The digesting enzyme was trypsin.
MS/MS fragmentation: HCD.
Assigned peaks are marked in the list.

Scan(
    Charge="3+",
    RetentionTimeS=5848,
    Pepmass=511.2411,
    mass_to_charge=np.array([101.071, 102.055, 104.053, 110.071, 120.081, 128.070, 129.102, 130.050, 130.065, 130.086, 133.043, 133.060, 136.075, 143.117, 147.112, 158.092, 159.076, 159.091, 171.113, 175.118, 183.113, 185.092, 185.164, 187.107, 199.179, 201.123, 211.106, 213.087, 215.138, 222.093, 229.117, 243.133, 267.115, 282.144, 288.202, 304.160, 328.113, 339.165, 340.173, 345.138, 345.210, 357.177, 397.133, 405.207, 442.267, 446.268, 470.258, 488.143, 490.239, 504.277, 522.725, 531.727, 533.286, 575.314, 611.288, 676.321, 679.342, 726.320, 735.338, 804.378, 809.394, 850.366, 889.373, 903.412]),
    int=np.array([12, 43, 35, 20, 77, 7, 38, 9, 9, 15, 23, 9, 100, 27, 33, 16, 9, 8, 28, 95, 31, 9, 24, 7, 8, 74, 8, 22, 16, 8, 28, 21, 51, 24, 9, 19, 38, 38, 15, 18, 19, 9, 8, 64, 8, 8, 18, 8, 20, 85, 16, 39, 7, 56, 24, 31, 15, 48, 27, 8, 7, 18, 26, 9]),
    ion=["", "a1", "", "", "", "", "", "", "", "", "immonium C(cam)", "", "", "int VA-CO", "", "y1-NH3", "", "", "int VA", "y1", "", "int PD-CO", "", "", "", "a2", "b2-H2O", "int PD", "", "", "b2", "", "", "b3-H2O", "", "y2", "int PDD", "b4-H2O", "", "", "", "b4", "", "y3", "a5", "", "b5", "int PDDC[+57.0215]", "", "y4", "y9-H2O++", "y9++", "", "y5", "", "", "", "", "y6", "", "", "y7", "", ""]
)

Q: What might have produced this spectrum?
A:
1. EVAGLPDDC[+57.0215]AVTER: 99%

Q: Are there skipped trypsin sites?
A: Zero missed sites.

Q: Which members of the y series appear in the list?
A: y1, y2, y3, y4, y5, y6, y7 and y9.